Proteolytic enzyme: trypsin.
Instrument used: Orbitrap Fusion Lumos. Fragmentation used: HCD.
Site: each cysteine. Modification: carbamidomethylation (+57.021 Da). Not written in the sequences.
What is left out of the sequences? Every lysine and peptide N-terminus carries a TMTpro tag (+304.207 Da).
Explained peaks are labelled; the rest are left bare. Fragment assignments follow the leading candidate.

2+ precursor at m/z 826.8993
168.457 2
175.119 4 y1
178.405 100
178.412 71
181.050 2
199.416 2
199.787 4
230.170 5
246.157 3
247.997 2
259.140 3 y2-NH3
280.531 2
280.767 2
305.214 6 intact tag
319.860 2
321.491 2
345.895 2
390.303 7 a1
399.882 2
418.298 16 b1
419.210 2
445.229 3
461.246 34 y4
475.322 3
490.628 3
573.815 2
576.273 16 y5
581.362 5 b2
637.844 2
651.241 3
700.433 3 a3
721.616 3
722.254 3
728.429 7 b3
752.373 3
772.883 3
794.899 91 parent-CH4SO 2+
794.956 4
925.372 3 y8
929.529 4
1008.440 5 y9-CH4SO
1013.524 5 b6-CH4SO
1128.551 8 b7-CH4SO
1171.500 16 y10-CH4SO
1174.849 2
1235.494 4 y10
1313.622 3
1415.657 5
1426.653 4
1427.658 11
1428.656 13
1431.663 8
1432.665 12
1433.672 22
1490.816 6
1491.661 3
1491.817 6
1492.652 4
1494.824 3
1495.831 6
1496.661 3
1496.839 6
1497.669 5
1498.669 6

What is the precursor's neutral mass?
That works out to 1651.784 Da: (m/z − 1.00728) × 2.

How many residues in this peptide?
Residue count: 11.

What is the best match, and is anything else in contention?
LYFSM[+15.9949]DDGQTR (almost certain)

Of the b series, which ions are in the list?
b1, b2 and b3.

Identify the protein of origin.
Growth factor receptor-bound protein 7 (GRB7, Q14451), residues 491 to 501.